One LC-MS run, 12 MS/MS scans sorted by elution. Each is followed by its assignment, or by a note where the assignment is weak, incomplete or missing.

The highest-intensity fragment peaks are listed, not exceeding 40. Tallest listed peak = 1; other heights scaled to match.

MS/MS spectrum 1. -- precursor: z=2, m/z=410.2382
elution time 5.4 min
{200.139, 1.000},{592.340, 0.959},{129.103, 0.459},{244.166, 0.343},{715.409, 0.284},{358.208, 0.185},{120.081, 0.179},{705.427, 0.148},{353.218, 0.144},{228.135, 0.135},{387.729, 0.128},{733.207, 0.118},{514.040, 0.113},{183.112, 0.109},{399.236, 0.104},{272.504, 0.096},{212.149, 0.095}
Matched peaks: 244.17 is y2 +PK, 592.34 is y5 +GYK, 705.43 is y6 +L, 353.22 is y6^2, 228.14 is b2 +NL, 129.10 is y1-H2O, 200.14 is a2
Putative IDs:
* NLGYKPK (0.60)
Precursor neutral mass: 818.462 Da

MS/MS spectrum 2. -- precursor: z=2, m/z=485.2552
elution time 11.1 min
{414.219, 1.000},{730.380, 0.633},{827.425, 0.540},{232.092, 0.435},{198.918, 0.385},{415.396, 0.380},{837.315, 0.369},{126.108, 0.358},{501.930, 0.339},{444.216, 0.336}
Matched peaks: 730.38 is y6, 827.43 is y7 +P, 414.22 is y7^2
Putative IDs:
* AAPSYVYAK (0.70)
Precursor neutral mass: 968.496 Da

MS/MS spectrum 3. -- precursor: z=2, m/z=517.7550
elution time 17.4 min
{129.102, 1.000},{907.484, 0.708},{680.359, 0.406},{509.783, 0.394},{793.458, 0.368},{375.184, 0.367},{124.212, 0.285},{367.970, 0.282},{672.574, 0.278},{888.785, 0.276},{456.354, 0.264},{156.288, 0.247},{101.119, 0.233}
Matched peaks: 375.18 is y4
Putative IDs:
* KRNM(ox)NEIGG (0.60)
Precursor neutral mass: 1033.495 Da

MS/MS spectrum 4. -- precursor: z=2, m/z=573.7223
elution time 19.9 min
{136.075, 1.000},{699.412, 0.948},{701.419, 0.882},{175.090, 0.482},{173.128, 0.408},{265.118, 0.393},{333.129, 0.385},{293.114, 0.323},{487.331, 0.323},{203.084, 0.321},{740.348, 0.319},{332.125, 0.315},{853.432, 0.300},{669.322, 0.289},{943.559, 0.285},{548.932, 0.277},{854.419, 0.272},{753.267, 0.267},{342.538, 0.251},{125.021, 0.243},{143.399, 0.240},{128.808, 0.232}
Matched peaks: none
Putative IDs: no confident match
Precursor neutral mass: 1145.430 Da

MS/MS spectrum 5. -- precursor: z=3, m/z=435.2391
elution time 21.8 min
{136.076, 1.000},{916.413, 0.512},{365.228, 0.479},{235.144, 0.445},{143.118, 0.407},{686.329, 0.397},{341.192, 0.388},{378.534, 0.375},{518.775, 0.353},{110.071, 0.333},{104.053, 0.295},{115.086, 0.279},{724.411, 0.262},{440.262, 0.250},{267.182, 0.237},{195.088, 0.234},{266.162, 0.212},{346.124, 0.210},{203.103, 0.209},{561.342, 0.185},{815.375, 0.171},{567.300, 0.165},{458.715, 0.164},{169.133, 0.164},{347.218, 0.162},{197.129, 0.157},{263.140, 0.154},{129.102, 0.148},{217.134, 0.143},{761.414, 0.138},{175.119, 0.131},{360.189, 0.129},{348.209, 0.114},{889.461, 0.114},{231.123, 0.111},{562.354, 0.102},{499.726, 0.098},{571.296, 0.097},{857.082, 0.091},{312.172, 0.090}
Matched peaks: none
Putative IDs: no confident match
Precursor neutral mass: 1302.695 Da
Part of the spectrum fits: KHVPVYVTEDMVGHK [z=4] - 266.16 is b2, 341.19 is y3, 365.23 is b3, 440.26 is y4, 686.33 is y6, 724.41 is b6, 815.38 is y7, 916.41 is y8

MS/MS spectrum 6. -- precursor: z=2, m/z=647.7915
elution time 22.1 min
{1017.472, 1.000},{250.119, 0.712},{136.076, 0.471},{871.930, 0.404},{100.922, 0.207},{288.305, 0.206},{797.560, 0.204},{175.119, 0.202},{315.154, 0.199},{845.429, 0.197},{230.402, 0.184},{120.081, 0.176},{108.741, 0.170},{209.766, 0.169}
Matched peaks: 175.12 is y1 +R, 845.43 is y6, 1017.47 is y8 +GD, 250.12 is a2, 136.08 is imm Y
Putative IDs:
* NYGDNEQWLR (0.75)
Precursor neutral mass: 1293.568 Da

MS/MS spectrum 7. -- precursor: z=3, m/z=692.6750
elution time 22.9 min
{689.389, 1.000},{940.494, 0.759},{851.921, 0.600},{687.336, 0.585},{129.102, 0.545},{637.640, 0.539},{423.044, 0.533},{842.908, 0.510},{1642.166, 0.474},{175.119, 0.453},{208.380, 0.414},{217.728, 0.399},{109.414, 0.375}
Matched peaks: 175.12 is y1 +R, 689.39 is y6, 940.49 is y9 +GGH, 851.92 is y15^2, 842.91 is y15-H2O^2
Putative IDs:
* MNKENQFLMGGHTVSVQR (0.60)
Precursor neutral mass: 2075.003 Da

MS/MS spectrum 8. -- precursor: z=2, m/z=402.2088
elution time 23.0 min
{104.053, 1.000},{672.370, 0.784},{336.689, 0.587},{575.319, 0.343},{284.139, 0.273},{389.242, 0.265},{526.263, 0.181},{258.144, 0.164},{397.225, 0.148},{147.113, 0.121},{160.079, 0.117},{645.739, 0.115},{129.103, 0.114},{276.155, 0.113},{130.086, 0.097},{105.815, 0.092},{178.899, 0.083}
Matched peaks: none
Putative IDs: unknown
Precursor neutral mass: 802.403 Da

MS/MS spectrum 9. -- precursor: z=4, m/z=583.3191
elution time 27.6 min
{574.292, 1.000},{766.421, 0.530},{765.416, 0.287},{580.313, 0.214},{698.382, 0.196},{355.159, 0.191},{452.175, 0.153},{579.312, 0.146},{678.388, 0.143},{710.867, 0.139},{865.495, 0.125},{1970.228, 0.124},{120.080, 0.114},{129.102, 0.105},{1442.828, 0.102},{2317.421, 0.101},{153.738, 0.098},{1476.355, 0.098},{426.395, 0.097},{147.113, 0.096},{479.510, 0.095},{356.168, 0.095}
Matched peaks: none
Putative IDs: no peptide assigned
Precursor neutral mass: 2329.247 Da

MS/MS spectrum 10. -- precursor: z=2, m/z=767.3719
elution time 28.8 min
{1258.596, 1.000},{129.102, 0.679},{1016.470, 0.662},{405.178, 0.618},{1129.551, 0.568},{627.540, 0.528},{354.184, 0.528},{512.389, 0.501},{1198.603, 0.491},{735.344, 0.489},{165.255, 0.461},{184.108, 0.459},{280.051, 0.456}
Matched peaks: 1016.47 is y8, 1129.55 is y9 +L, 1258.60 is y10 +E, 405.18 is b3 +M(ox)KE, 129.10 is y1-H2O
Putative IDs:
* M(ox)KELYEFDAMIK (0.80)
Precursor neutral mass: 1532.729 Da

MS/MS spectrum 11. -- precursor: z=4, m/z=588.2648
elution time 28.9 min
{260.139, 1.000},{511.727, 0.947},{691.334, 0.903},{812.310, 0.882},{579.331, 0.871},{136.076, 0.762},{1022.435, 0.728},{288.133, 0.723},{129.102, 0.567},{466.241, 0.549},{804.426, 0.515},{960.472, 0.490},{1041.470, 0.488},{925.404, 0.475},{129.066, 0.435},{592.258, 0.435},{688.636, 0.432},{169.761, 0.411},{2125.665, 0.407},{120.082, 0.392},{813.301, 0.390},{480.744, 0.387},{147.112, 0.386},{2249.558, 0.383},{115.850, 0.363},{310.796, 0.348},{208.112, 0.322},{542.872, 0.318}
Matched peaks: none
Putative IDs: no peptide assigned
Precursor neutral mass: 2349.030 Da

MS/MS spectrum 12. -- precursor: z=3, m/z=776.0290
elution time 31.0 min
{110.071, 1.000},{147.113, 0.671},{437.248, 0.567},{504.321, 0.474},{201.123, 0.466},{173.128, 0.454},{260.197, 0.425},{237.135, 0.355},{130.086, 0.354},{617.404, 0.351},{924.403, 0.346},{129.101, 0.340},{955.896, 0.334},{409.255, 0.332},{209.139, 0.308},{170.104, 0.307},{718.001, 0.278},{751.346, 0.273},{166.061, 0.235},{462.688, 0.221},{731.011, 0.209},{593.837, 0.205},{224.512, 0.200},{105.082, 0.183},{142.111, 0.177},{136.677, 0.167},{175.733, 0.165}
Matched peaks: none
Putative IDs: not identified
Precursor neutral mass: 2325.065 Da

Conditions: Biological source: Eubacterium maltosivorans. Eubacterium maltosivorans, a human gut bacterium, was grown on different quaternary amines (carnitine, choline, betaine) and a further condition to identify proteins such as trimethylamine methyltransferases and bacterial microcompartment proteins involved in their degradation. Each condition was done in two biological replicates and analysed by shotgun proteomics. Conditions of this sample: material: cells; medium: basal medium with 2.5 g/L peptone and 2.5 g/L yeast extract; time: late exponential phase. Digested with trypsin. Instrument: Orbitrap Exploris 480, HCD.